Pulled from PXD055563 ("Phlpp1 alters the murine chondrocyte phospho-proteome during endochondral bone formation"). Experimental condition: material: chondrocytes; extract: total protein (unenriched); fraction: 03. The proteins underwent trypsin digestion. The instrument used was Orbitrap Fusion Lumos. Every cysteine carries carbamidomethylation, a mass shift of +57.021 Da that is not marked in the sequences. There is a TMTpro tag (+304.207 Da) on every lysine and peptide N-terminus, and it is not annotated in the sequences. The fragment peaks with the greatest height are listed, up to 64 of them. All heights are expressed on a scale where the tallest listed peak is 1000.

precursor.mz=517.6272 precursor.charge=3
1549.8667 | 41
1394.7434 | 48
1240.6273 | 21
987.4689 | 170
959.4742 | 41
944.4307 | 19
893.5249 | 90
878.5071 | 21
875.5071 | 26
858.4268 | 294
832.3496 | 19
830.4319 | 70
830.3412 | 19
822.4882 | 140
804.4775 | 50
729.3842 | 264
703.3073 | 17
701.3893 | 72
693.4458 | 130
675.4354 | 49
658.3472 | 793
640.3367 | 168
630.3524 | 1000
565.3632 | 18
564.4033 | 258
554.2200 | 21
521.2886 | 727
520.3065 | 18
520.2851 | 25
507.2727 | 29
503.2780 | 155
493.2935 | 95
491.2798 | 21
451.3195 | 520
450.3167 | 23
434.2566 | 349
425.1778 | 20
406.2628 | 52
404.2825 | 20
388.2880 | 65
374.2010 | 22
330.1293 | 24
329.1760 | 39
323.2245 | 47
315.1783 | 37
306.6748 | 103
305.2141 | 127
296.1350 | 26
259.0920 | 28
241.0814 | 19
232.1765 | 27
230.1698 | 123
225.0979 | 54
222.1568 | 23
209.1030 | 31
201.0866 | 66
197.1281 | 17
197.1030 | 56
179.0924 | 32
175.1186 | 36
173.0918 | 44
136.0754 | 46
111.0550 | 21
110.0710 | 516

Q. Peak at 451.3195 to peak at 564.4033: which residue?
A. A residue mass of 113.0841, that of leucine or isoleucine (L/I), matches the observed gap of 113.0838.

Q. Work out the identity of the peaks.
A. 451.3195 = y1+ +K, 564.4033 = y2+ +L, 693.4458 = y3+ +E, 822.4882 = y4+ +E, 893.5249 = y5+ +A, 434.2566 = b1+ +E, 521.2886 = b2+ +S, 658.3472 = b3+ +H, 729.3842 = b4+ +A, 858.4268 = b5+ +E, 987.4689 = b6+ +E, 675.4354 = y3-H2O+, 804.4775 = y4-H2O+, 875.5071 = y5-H2O+, 503.2780 = b2-H2O+, 640.3367 = b3-H2O+, 406.2628 = a1+, 493.2935 = a2+, 630.3524 = a3+, 701.3893 = a4+, 830.4319 = a5+, 959.4742 = a6+, 173.0918 = int(AE-CO), 197.1030 = int(SH-CO), 201.0866 = int(AE), 209.1030 = int(HA), 225.0979 = int(SH), 241.0814 = int(EE-H2O), 259.0920 = int(EE), 296.1350 = int(SHA), 330.1293 = int(AEE), 425.1778 = int(SHAE), 110.0710 = imm(H), 305.2141 = tag ion

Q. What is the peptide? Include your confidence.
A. ESHAEELK
Est. probability: 99%
Not ruled out: -

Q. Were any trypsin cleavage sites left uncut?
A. Missed cleavages: none.

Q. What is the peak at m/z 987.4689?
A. The peak at m/z 987.4689 is b6+: the first 6 residues (ESHAEE), charge 1+.

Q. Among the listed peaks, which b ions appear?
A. b1, b2, b3, b4, b5 and b6.

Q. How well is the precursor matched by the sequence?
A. A theoretical m/z of 517.6272 puts the error at 0.0 ppm.